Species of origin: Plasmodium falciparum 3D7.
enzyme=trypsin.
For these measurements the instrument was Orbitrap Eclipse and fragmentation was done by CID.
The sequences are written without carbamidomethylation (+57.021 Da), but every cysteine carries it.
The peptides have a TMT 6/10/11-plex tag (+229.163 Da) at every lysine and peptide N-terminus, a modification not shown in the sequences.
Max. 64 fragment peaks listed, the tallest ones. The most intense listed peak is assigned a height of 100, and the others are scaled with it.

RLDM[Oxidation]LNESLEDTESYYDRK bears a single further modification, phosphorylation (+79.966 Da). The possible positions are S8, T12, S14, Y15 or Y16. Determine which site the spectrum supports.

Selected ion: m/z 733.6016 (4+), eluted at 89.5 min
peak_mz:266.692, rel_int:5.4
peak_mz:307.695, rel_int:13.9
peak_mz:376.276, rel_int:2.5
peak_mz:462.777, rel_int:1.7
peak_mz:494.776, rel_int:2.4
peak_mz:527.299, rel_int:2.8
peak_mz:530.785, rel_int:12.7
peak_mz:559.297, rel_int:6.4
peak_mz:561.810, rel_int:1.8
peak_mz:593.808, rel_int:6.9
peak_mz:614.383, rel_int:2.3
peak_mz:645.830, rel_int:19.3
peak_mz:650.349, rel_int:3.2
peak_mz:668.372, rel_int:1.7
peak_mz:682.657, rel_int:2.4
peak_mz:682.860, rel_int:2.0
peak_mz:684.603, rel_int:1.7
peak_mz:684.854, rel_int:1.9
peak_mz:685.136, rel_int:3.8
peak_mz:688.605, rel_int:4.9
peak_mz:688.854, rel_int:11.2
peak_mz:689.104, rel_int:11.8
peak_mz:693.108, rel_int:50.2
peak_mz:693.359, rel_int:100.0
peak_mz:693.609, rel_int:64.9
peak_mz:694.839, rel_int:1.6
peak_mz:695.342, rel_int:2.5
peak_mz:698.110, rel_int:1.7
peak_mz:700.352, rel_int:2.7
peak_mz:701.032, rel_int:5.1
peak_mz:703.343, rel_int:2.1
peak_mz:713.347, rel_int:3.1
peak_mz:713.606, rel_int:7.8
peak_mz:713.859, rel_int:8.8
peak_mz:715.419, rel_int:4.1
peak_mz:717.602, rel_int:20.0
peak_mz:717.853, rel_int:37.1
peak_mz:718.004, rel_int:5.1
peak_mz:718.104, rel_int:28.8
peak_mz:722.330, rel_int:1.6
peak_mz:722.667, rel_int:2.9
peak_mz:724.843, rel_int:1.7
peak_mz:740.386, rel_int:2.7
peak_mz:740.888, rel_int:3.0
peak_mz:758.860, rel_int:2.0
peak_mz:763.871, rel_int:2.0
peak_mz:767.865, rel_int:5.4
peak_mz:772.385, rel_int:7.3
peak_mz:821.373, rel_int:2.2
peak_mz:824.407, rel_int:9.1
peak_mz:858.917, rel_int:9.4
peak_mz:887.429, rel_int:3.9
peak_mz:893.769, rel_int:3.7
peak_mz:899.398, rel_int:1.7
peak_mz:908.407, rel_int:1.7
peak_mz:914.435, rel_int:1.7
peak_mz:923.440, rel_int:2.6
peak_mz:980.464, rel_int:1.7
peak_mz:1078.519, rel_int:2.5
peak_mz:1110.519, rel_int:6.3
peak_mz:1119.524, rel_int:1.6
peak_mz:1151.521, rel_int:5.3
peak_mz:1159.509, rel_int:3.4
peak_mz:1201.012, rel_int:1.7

Localized to S8: RLDM[Oxidation]LNES[Phospho]LEDTESYYDRK. With the modification on S8 there is a fit to y8++ at 645.830, y10++ at 767.865 and y11++ at 824.407; with it on T12 there is not. Ion(s) y6++ at 530.785, y8++ at 645.830 and y11++ at 824.407: match for S8, no match for S14. The observation of y6++ at 530.785, y8++ at 645.830 and y11++ at 824.407 is consistent with S8 and inconsistent with Y15.

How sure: 99%
Fragment assignments: 266.692 = y2++; 307.695 = b3++; 376.276 = y1; 494.776 = b6++; 530.785 = y6++; 559.297 = b7++; 593.808 = b8-H3PO4++; 614.383 = b3; 645.830 = y8++; 650.349 = b9-H3PO4++; 703.343 = y9++; 717.602 = p-CH4SO++++; 717.853 = p-CH4SO++++ isotope; 718.104 = p-CH4SO++++ 2nd isotope; 758.860 = y10-H2O++; 767.865 = y10++; 772.385 = b11-H3PO4++; 821.373 = b11++; 824.407 = y11++; 858.917 = y12-H3PO4++; 887.429 = b13-H3PO4++; 899.398 = y12-NH3++; 923.440 = y13-H3PO4++; 980.464 = y14-H3PO4++; 1110.519 = y16-H3PO4++; 1151.521 = b17-H3PO4++; 1159.509 = y16++